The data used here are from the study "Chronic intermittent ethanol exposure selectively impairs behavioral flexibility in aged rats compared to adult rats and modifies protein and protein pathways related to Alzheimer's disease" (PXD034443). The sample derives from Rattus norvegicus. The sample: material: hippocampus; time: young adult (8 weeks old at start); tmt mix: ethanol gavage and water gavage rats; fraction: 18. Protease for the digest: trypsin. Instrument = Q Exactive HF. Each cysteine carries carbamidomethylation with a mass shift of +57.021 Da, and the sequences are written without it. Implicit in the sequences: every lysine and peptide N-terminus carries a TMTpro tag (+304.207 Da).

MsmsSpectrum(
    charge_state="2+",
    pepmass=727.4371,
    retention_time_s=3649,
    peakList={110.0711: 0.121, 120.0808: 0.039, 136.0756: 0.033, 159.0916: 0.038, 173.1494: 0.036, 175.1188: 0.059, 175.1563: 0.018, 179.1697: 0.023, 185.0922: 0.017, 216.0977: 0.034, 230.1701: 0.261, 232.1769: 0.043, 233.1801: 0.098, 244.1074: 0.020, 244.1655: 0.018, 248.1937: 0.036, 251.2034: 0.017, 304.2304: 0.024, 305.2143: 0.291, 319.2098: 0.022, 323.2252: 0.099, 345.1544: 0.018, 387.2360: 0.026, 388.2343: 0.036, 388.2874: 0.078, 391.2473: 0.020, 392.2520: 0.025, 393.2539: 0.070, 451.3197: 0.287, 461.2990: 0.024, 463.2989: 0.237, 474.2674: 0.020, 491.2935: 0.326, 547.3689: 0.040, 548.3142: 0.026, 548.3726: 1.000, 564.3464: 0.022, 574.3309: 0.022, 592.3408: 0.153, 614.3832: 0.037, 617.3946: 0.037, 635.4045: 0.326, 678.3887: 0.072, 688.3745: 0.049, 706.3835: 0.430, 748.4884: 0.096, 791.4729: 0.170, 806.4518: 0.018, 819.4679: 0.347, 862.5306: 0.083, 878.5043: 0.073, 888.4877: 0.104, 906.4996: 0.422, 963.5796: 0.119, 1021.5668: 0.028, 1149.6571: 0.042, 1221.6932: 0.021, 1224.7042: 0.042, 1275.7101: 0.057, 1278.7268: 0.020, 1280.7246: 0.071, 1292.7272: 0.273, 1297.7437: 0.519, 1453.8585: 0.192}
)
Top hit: WTNLSPK
Chance of being right: 0.99
Not ruled out: none found
Mods: only the fixed ones | Chemical formula: C55[13C]14H110N12[15N]4O17 | Theoretical neutral mass: 1452.8586 Da | Mass error: +0.7 ppm | Intensity explained: 67% | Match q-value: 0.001 | Peptide ends: one end was not made by the enzyme
Fragment assignments: 451.3197 y1; 548.3726 y2; 635.4045 y3; 748.4884 y4; 862.5306 y5; 963.5796 y6; 491.2935 b1; 592.3408 b2; 706.3835 b3; 819.4679 b4; 906.4996 b5; 617.3946 y3-H2O; 574.3309 b2-H2O; 688.3745 b3-H2O; 888.4877 b5-H2O; 463.2989 a1; 564.3464 a2; 678.3887 a3; 791.4729 a4; 878.5043 a5; 1453.8585 p; 185.0922 internal SP; 216.0977 internal TN; 159.0916 imm. W; 305.2143 intact tag